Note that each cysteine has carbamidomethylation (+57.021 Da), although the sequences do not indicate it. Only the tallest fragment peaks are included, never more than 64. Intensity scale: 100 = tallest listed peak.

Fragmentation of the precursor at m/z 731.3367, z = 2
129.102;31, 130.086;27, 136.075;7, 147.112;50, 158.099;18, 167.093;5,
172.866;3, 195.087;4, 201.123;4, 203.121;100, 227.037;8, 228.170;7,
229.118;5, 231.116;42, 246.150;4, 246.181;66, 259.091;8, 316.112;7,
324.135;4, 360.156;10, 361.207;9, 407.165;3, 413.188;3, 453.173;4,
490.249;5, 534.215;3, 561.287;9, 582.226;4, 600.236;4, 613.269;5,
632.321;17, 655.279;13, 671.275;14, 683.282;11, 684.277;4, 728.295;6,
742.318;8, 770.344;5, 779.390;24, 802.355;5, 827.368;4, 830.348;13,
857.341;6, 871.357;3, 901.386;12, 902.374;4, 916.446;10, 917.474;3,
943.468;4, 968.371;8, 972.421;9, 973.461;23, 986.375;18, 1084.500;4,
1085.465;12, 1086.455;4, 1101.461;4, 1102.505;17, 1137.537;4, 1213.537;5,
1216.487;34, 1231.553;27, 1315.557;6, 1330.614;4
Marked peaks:
129.102 y1-H2O
130.086 y1-NH3
147.112 y1
167.093 int(GH-CO)
195.087 int(GH)
201.123 int(VE-CO)
203.121 a2
228.170 y2-H2O
229.118 int(VE)
231.116 b2
246.181 y2
259.091 int(EE)
316.112 int(EEG)
360.156 b3
361.207 y3
413.188 int(GHFA)
453.173 int(EEGH)
490.249 y4
561.287 y5
632.321 y6
683.282 b6
779.390 y7
802.355 a7
830.348 b7
901.386 b8
916.446 y8
972.421 b9
973.461 y9
1084.500 y10-H2O
1101.461 b10
1102.505 y10
1213.537 y11-H2O
1216.487 b11
1231.553 y11
1315.557 b12
1330.614 y12
What it could be:
1. MVEEGHFAAEDVK [almost certain]
Mods: none
Calculated monoisotopic mass: 1460.6606 Da
Bonds covered: 12 of 12
From protein: Spectrin alpha chain, non-erythrocytic 1 (SPTAN1, Q13813)
Protein positions: 850-862
Peptide ends: one end was not made by the enzyme
Order not fixed by the main ion series: none

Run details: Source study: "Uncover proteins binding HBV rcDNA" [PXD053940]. This one is from Homo sapiens. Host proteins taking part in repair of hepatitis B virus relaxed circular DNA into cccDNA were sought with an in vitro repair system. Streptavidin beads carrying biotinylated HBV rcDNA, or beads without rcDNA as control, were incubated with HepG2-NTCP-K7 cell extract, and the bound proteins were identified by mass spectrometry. Proteins were digested with trypsin. Note that the data were acquired on Orbitrap Exploris 480 with HCD fragmentation.